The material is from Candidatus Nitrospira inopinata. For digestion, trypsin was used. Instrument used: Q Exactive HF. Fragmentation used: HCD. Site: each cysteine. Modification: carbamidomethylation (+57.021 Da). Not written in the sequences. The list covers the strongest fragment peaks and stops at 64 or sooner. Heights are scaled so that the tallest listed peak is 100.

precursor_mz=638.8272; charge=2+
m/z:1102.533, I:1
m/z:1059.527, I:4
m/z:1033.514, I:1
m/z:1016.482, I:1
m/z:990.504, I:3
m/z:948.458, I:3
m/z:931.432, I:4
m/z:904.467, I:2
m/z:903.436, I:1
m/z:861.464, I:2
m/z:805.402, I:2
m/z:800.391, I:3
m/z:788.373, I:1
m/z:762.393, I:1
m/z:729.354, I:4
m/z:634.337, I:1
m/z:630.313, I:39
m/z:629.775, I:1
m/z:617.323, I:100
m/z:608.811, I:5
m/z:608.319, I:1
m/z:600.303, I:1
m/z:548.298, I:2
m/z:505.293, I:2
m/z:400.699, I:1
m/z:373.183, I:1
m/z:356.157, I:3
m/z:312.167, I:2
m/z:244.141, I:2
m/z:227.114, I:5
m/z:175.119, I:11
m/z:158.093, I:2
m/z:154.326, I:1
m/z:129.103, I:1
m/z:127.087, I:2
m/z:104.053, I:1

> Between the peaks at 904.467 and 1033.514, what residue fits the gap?
The peaks are 129.047 apart, matching glutamate (E) with residue mass 129.043.

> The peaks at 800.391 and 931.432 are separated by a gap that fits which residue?
With a residue mass of 131.040, methionine (M) matches the gap of 131.041.

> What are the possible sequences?
SREVQEAMK[Carbamyl]R
Match confidence: 0.90

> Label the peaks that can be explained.
imm(M) at 104.053, y1-NH3 at 158.093, y1 at 175.119, b2-NH3 at 227.114, b2 at 244.141, b3-NH3 at 356.157, b3 at 373.183, b7++ at 400.699, y4 at 548.298, p-NH3++ at 630.313, b6 at 729.354, y6-NH3 at 788.373, b7 at 800.391, y6 at 805.402, a8 at 903.436, y7 at 904.467, b8 at 931.432, y8-NH3 at 1016.482, y8 at 1033.514, b9 at 1102.533

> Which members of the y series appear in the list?
y1, y4, y6, y7 and y8.

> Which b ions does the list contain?
b2, b3, b6, b7, b8 and b9.

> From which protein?
Chaperone protein DnaK (dnaK, A0A0S4KWA8), residues 79 to 88.

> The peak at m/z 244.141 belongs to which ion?
You are looking at b2 at m/z 244.141, which corresponds to the first 2 residues (SR), charge 1+.